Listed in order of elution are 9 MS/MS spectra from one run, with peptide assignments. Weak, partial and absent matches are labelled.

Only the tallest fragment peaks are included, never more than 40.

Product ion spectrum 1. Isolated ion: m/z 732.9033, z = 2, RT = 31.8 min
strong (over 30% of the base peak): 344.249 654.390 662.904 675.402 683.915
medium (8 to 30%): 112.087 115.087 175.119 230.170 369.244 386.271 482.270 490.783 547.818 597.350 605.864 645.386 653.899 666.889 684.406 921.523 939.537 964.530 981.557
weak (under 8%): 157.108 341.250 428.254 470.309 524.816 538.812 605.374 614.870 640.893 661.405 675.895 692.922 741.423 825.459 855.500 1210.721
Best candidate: (tmt)-RPSGNRT(ph)LVR
Assignment confidence: high, 95%
Other candidates: n/a
Annotation: 112.087 -> Imm-R-17; 157.108 -> y1-18; 175.119 -> y1; 230.170 -> tag ion; 386.271 -> b1; 470.309 -> y4-98; 490.783 -> b7-98(2+); 683.915 -> precursor-98(2+); 741.423 -> b5; 981.557 -> y9-98

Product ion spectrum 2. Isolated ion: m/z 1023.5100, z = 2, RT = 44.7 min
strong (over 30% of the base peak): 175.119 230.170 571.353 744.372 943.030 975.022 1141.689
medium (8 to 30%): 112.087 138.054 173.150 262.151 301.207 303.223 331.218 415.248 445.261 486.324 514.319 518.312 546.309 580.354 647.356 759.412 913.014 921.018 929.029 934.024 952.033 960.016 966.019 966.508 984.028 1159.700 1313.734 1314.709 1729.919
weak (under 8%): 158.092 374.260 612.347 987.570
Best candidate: (tmt)-ANVSS(ph)PHREFPPATAR
Assignment confidence: low, 50%
Other candidates: (tmt)-ANVS(ph)SPHREFPPATAR [low, 40%]
Localization is not certain.
Annotation (first sequence): 112.087 -> Imm-R-17; 158.092 -> y1-17; 175.119 -> y1; 230.170 -> tag ion; 301.207 -> b1; 415.248 -> b2; 486.324 -> a3; 514.319 -> b3; 612.347 -> y6; 759.412 -> y7

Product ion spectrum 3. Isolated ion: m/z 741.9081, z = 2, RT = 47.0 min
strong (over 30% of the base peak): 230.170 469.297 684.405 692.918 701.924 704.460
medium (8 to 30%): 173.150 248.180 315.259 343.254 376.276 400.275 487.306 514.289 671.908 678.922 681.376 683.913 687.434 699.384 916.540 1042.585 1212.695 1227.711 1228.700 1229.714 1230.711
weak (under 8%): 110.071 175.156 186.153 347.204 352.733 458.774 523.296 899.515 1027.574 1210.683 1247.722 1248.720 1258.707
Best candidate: (tmt)-LGS(ph)PDATRK(tmt)
Assignment confidence: very high, 99%
Other candidates: n/a
Annotation: 230.170 -> tag ion; 315.259 -> a1; 343.254 -> b1; 352.733 -> y4(2+); 376.276 -> y1; 400.275 -> b2; 458.774 -> y6(2+); 469.297 -> b3-98; 681.376 -> b5-98; 687.434 -> y4-17; 692.918 -> precursor-98(2+); 704.460 -> y4; 899.515 -> y6-17; 916.540 -> y6; 1042.585 -> y8-98

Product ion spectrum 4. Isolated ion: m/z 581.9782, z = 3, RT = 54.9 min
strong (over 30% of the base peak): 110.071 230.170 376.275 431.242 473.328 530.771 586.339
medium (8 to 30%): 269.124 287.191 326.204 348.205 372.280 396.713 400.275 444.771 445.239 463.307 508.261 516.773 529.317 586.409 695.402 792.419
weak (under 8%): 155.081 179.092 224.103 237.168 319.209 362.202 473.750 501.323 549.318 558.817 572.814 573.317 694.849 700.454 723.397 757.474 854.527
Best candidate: (tmt)-GIEGHS(ph)PGNLPK(tmt)
Assignment confidence: very high, 99%
Other candidates: n/a
Annotation: 110.071 -> Imm-H; 155.081 -> internal PG; 230.170 -> tag ion; 237.168 -> y2(2+); 269.124 -> internal PGN; 287.191 -> b1; 362.202 -> b5(2+); 372.280 -> a2; 376.275 -> y1; 396.713 -> b6-98(2+); 400.275 -> b2; 445.239 -> b7-98(2+); 473.328 -> y2; 473.750 -> b8-98(2+); 501.323 -> a3; 529.317 -> b3; 530.771 -> b9-98(2+); 549.318 -> precursor-98(3+); 586.339 -> b4; 586.409 -> y3; 695.402 -> a5; 700.454 -> y4; 723.397 -> b5; 757.474 -> y5; 792.419 -> b6-98; 854.527 -> y6

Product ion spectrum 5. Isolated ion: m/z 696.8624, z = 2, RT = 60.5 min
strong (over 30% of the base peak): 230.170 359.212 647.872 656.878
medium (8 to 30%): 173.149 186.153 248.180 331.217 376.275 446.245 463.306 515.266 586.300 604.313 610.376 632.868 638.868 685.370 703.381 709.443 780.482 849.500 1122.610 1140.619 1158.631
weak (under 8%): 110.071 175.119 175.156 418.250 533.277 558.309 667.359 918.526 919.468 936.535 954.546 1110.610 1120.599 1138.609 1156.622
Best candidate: (tmt)-ESS(ph)AVFSK(tmt)
Assignment confidence: very high, 98%
Other candidates: n/a
Annotation: 230.170 -> tag ion; 331.217 -> a1; 359.212 -> b1; 376.275 -> y1; 418.250 -> a2; 446.245 -> b2; 463.306 -> y2; 515.266 -> b3-98; 586.300 -> b4-98; 610.376 -> y3; 647.872 -> precursor-98(2+); 685.370 -> b5-98; 709.443 -> y4; 780.482 -> y5; 849.500 -> y6-98; 919.468 -> b7-98; 936.535 -> y7-98

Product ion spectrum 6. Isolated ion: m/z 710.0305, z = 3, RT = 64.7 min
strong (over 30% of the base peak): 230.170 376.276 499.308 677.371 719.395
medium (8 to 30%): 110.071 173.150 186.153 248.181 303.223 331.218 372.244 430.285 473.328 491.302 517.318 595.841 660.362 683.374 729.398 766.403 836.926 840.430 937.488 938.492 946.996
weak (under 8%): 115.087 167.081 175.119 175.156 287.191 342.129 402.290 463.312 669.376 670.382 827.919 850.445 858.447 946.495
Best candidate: (tmt)-TVS(ph)PDEITTRPMDK(tmt)
Assignment confidence: high, 95%
Other candidates: n/a
Annotation: 230.170 -> tag ion; 303.223 -> a1; 331.218 -> b1; 342.129 -> internal PDE; 376.276 -> y1; 402.290 -> a2; 430.285 -> b2; 491.302 -> y2; 499.308 -> b3-98; 595.841 -> y8(2+); 660.362 -> y9(2+); 677.371 -> precursor-98(3+); 719.395 -> y4; 766.403 -> y11(2+); 827.919 -> b13-98(2+); 840.430 -> b6-98; 850.445 -> y13-98(2+)

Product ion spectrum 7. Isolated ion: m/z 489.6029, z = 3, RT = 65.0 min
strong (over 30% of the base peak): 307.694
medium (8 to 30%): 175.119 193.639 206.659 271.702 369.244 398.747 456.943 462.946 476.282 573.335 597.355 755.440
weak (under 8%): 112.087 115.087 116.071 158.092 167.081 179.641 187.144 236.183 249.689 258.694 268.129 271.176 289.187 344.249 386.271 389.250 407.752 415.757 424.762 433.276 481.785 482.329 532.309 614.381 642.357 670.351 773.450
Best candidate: (tmt)-RIDIS(ph)PSTLR
Assignment confidence: very high, 99%
Other candidates: n/a
Annotation: 112.087 -> Imm-R-17; 158.092 -> y1-17; 175.119 -> y1; 193.639 -> b1(2+); 271.176 -> y2-17; 307.694 -> b3(2+); 386.271 -> b1; 389.250 -> y3; 398.747 -> b5-98(2+); 456.943 -> precursor-98(3+); 476.282 -> y4; 482.329 -> b2-17; 573.335 -> y5; 597.355 -> b3-17; 614.381 -> b3; 642.357 -> y6-98; 755.440 -> y7-98

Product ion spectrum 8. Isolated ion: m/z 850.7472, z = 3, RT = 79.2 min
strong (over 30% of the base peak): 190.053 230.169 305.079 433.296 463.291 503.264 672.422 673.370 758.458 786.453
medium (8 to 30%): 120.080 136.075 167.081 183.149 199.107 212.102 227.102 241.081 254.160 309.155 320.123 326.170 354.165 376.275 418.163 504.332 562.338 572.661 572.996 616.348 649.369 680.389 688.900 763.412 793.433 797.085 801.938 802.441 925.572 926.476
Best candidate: (ac)-M(ox)DLFGDLPEPERS(ph)PRPAAGK(tmt)
Assignment confidence: very high, 98%
Other candidates: n/a
Annotation: 120.080 -> Imm-F; 190.053 -> b1; 230.169 -> tag ion; 241.081 -> b2-64; 305.079 -> b2; 320.123 -> internal FGD; 326.170 -> internal DLP; 354.165 -> b3-64; 376.275 -> y1; 418.163 -> b3; 433.296 -> y2; 463.291 -> y7(2+); 504.332 -> y3; 672.422 -> y5; 688.900 -> y11-98(2+); 925.572 -> y7

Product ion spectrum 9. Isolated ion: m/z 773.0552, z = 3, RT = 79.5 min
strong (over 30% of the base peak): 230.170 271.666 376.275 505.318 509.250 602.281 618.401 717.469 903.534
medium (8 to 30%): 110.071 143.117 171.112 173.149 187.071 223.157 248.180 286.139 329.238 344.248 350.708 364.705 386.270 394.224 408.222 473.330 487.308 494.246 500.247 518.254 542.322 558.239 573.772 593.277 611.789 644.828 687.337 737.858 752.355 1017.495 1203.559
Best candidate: (tmt)-RSS(ph)WSSDEGIGEVLEK(tmt)
Assignment confidence: moderate, 70%
Other candidates: (tmt)-RS(ph)SWSSDEGIGEVLEK(tmt) [very low, 30%]
Localization is not certain.
Annotation (first sequence): 143.117 -> internal GI-28; 171.112 -> internal GI; 187.071 -> internal EG; 230.170 -> tag ion; 271.666 -> b3-98(2+); 286.139 -> internal GEV; 364.705 -> b4-98(2+); 376.275 -> y1; 386.270 -> b1; 408.222 -> b5-98(2+); 487.308 -> y2-18; 505.318 -> y2; 509.250 -> b7-98(2+); 542.322 -> b3-98; 558.239 -> b7(2+); 573.772 -> b8-98(2+); 602.281 -> b9-98(2+); 618.401 -> y3; 687.337 -> b11-98(2+); 717.469 -> y4; 903.534 -> y6; 1017.495 -> b7-98; 1203.559 -> b9-98

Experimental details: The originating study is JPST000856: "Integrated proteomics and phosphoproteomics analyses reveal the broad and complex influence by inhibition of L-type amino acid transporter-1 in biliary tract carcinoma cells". This sample is of Homo sapiens origin. Digestion of the proteins employed trypsin. The data come from Q Exactive.